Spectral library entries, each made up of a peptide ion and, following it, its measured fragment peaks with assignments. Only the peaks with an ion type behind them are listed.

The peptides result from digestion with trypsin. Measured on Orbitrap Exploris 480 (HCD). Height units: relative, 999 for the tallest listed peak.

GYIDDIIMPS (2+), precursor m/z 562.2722
104.053[89][M immonium] 136.075[75][Y immonium] 185.091[22][y2-H2O] 193.097[209][a2]
203.103[999][y2] 217.136[15][internal IM-CO] 221.093[75][b2] 227.176[15][internal II]
245.133[15][internal IM] 316.137[13][y3-H2O] 334.138[98][y3] 342.204[33][internal DII]
344.146[184][internal IDD] 449.203[39][b4] 457.231[148][internal IDDI] 507.207[17][internal YIDD]
546.220[44][b5-H2O] 553.264[16][precursor-H2O++] 564.230[94][b5] 649.318[40][a6]
659.306[37][b6-H2O] 677.317[135][b6] 790.392[33][b7]
Assignment confidence: almost certain

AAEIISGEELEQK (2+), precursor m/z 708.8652
102.055[145][E immonium] 115.087[154][a2] 129.103[156][y1-H2O] 143.082[440][b2]
147.113[65][y1] 199.181[161][internal II-CO] 201.086[83][internal AE] 201.124[62][internal IS]
215.139[175][internal EI-CO] 227.175[84][internal II] 243.134[150][internal EI] 244.130[90][a3]
258.143[94][y2-NH3] 272.124[949][b3] 314.172[60][internal AEI] 357.214[185][a4]
385.207[421][b4] 498.288[79][b5] 500.270[114][y4-NH3] 700.346[51][precursor-NH3++]
814.399[37][y7-H2O] 832.403[180][y7] 901.434[36][y8-H2O] 919.439[999][y8]
1014.496[67][y9-H2O] 1032.521[664][y9] 1142.550[77][b11] 1145.605[195][y10]
1274.640[53][y11] 1275.636[60][y11 M+1]
Assignment confidence: almost certain

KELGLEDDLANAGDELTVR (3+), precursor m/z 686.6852
175.119[96][y1] 375.235[211][y3] 488.318[170][y4] 541.331[172][b5]
617.366[304][y5] 635.319[121][b12++] 732.392[288][y6] 789.408[999][y7]
860.447[418][y8] 883.404[95][b8-NH3] 900.430[698][b8] 957.463[108][y9-NH3]
974.485[370][y9] 1013.523[323][b9] 1028.488[133][y10-NH3] 1045.517[134][y10]
1084.562[299][b10]
Assignment confidence: almost certain